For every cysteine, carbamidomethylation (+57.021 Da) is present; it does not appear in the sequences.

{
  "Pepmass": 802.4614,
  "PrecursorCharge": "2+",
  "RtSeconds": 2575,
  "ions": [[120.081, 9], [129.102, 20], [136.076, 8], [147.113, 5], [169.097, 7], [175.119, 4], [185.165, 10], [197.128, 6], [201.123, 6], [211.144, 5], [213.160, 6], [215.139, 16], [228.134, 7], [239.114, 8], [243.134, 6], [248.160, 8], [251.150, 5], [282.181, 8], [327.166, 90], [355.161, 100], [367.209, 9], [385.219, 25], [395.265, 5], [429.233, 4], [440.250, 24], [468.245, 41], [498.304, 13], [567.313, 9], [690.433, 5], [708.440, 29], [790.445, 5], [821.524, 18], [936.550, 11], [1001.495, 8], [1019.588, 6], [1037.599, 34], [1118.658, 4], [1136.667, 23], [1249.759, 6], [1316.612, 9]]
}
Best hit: [Gln->pyro-Glu]-QSGVIVTDLPILHTK
Confidence: 0.99
Modified residues: cyclisation to pyroglutamate on the N-terminus
Elemental formula: C73H122N18O22
Calculated monoisotopic mass: 1602.8981 Da
Explained intensity: 84%
Peaks accounted for: 129.102 y1-H2O | 147.113 y1 | 185.165 internal VI-CO | 201.123 internal VT | 211.144 internal LP | 213.160 internal VI | 239.114 internal HT | 248.160 y2 | 251.150 internal LH | 327.166 a4 | 355.161 b4 | 367.209 y3-H2O | 385.219 y3 | 429.233 internal IVTD | 440.250 a5 | 468.245 b5 | 498.304 y4 | 567.313 b6 | 690.433 y6-H2O | 708.440 y6 | 821.524 y7 | 936.550 y8 | 1019.588 y9-H2O | 1037.599 y9 | 1118.658 y10-H2O | 1136.667 y10 | 1249.759 y11

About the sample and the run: Proteolysis was carried out with trypsin. Run on Q Exactive, fragmented with HCD.